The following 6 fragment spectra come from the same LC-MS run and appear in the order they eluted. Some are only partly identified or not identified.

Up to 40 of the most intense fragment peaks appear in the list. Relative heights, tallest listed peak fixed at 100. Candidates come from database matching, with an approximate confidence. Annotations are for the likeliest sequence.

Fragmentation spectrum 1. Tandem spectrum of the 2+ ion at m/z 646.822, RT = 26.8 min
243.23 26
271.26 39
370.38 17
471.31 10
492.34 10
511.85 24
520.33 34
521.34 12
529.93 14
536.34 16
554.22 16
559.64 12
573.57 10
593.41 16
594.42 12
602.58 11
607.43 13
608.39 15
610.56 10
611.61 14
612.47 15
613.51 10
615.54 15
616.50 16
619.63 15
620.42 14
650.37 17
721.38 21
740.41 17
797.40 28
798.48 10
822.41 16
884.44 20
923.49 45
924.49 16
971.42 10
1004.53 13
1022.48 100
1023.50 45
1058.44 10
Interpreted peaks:
m/z 243.23: a2
m/z 271.26: b2
m/z 370.38: b3
m/z 471.31: b4
m/z 492.34: y4
m/z 511.85: y10++
m/z 554.22: b5-H2O
m/z 593.41: y5
m/z 650.37: y6
m/z 721.38: y7
m/z 822.41: y8
m/z 884.44: b9-H2O
m/z 923.49: y9
m/z 924.49: y9 isotope
m/z 971.42: b10-H2O
m/z 1004.53: y10-H2O
m/z 1022.48: y10
m/z 1023.50: y10 isotope
Plausible peptides: {"(cam)-NVVTTAGTTSER": "70%"}

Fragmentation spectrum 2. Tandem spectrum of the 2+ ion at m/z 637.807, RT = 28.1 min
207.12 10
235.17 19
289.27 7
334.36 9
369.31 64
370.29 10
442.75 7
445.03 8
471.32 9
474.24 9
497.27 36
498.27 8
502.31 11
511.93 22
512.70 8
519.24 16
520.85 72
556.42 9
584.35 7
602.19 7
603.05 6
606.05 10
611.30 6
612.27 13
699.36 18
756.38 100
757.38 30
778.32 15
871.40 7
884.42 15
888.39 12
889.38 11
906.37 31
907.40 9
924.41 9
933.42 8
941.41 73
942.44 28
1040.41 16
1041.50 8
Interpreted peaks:
m/z 207.12: a2
m/z 235.17: b2
m/z 334.36: b3
m/z 369.31: y3
m/z 370.29: y3 isotope
m/z 442.75: y8++
m/z 471.32: y9++
m/z 497.27: y4
m/z 498.27: y4 isotope
m/z 502.31: b5-NH3
m/z 511.93: y10-H2O++
m/z 519.24: b5
m/z 520.85: y10++
m/z 556.42: y11++
m/z 612.27: y5
m/z 699.36: y6
m/z 756.38: y7
m/z 757.38: y7 isotope
m/z 778.32: b8
m/z 884.42: y8
m/z 888.39: b9-H2O
m/z 906.37: b9
m/z 907.40: b9 isotope
m/z 924.41: y9-NH3
m/z 941.41: y9
m/z 942.44: y9 isotope
m/z 1040.41: y10
m/z 1041.50: y10 isotope
Plausible peptides: {"YAVGQGSDQPPR": "99%"}
Protein: Probable cytosol aminopeptidase (pepA, Q88P73)
Protein's organism: Pseudomonas putida
Residues whose order the peaks leave open: P10-R12

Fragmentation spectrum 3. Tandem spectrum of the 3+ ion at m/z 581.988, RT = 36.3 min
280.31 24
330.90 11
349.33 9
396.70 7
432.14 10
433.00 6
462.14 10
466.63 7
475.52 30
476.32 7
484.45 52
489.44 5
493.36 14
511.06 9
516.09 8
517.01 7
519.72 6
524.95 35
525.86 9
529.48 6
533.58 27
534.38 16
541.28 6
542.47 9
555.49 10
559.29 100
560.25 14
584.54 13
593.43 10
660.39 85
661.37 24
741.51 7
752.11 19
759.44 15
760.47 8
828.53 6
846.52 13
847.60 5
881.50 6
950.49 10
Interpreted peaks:
m/z 280.31: y5++
m/z 330.90: y6++
m/z 349.33: y3
m/z 462.14: y4
m/z 484.45: b9-H2O++
m/z 493.36: b9++
m/z 529.48: y11-H2O++
m/z 541.28: y5-H2O
m/z 559.29: y5
m/z 560.25: y5 isotope
m/z 584.54: b11-H2O++
m/z 593.43: b11++
m/z 660.39: y6
m/z 661.37: y6 isotope
m/z 741.51: y7-H2O
m/z 752.11: y14++
m/z 759.44: y7
m/z 760.47: y7 isotope
m/z 828.53: y8-H2O
m/z 846.52: y8
m/z 847.60: y8 isotope
m/z 881.50: b8-NH3
Plausible peptides: {"QIE(cam)KLTGASVTPISSR": "30%", "(cam)-QIEKLTGASVTPISSR": "25%", "QIEK(cam)LTGASVTPISSR": "20%"}
The site of the modification is ambiguous.

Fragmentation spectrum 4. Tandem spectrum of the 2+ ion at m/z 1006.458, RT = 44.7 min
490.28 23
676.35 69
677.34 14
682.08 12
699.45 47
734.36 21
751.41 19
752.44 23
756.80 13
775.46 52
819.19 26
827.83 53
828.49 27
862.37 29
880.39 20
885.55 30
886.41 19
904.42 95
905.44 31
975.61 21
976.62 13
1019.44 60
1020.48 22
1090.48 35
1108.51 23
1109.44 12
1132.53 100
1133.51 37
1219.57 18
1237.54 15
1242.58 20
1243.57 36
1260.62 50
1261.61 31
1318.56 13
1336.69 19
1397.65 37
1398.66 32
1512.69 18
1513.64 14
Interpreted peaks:
m/z 490.28: y4
m/z 676.35: y6
m/z 677.34: y6 isotope
m/z 699.45: y12++
m/z 734.36: b7-H2O
m/z 752.44: b7
m/z 756.80: y13++
m/z 775.46: y7
m/z 827.83: y15++
m/z 862.37: b8-H2O
m/z 880.39: b8
m/z 885.55: y16++
m/z 904.42: y8
m/z 905.44: y8 isotope
m/z 1019.44: y9
m/z 1020.48: y9 isotope
m/z 1090.48: b10-H2O
m/z 1108.51: b10
m/z 1109.44: b10 isotope
m/z 1132.53: y10
m/z 1133.51: y10 isotope
m/z 1219.57: b11-H2O
m/z 1237.54: b11
m/z 1242.58: y11-H2O
m/z 1243.57: y11-NH3
m/z 1260.62: y11
m/z 1261.61: y11 isotope
m/z 1318.56: b12-H2O
m/z 1336.69: b12
m/z 1397.65: y12
m/z 1398.66: y12 isotope
m/z 1512.69: y13
m/z 1513.64: y13 isotope
Plausible peptides: {"ELDAAN(deam)HQLDEVGEEVSR": "95%"}
Protein: Poly granule-associated protein (PP_5008, Q88D20)
Protein's organism: Pseudomonas putida
Residues whose order the peaks leave open: E1-L2, G13-E14, E15-R18

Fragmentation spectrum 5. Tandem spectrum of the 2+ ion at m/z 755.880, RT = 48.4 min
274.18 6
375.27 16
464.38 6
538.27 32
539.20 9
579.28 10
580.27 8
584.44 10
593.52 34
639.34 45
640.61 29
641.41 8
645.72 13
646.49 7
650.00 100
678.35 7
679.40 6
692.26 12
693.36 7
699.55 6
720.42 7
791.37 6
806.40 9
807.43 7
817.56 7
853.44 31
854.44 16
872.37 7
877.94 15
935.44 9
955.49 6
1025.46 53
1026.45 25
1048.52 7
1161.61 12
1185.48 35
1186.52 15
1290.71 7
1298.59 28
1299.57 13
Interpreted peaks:
m/z 375.27: y3
m/z 538.27: y4
m/z 539.20: y4 isotope
m/z 584.44: y9-H2O++
m/z 593.52: y9++
m/z 639.34: y5
m/z 650.00: y10++
m/z 699.55: y11++
m/z 853.44: y7
m/z 872.37: b7
m/z 955.49: b8-H2O
m/z 1025.46: y8
m/z 1026.45: y8 isotope
m/z 1185.48: y9
m/z 1186.52: y9 isotope
m/z 1298.59: y10
m/z 1299.57: y10 isotope
Plausible peptides: {"LVLC(cam)D(cam)TLTYAER": "90%"}
Protein: Probable cytosol aminopeptidase (pepA, Q88P73)
Protein's organism: Pseudomonas putida
Residues whose order the peaks leave open: T6-L7, A10-R12

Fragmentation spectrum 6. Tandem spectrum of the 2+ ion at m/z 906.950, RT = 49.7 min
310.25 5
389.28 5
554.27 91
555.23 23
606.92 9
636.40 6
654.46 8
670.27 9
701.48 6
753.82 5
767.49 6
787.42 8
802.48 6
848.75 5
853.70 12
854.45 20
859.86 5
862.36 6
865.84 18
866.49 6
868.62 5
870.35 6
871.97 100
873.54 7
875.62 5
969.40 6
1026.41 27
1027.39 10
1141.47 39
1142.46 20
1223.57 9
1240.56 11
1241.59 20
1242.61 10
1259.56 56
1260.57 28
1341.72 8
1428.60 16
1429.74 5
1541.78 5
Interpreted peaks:
m/z 310.25: y2
m/z 554.27: y4
m/z 636.40: y5-NH3
m/z 654.46: b7-H2O
m/z 767.49: y6
m/z 787.42: b8
m/z 854.45: y7
m/z 969.40: y8
m/z 1026.41: y9
m/z 1027.39: y9 isotope
m/z 1141.47: y10
m/z 1223.57: y11-NH3
m/z 1240.56: y11
m/z 1241.59: b13-H2O
m/z 1242.61: b13-H2O isotope
m/z 1259.56: b13
m/z 1260.57: b13 isotope
m/z 1341.72: y12
m/z 1428.60: y13
m/z 1429.74: y13 isotope
m/z 1541.78: y14
Plausible peptides: {"TAVISTVN(deam)GDSNVPFYK": "99%"}
Protein: Urea ABC transporter, periplasmic protein (urtA, Q88DI4)
Protein's organism: Pseudomonas putida
Residues whose order the peaks leave open: T1-V3, N12-V13, P14-F15, Y16-K17

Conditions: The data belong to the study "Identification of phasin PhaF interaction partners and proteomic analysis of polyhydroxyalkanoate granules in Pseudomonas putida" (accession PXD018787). The biological source of the sample is Pseudomonas putida KT2440. Digestion: trypsin. Spectra from LTQ Orbitrap Velos, fragmentation method CID. Fragments were measured at unit resolution, so match them within 0.5 m/z.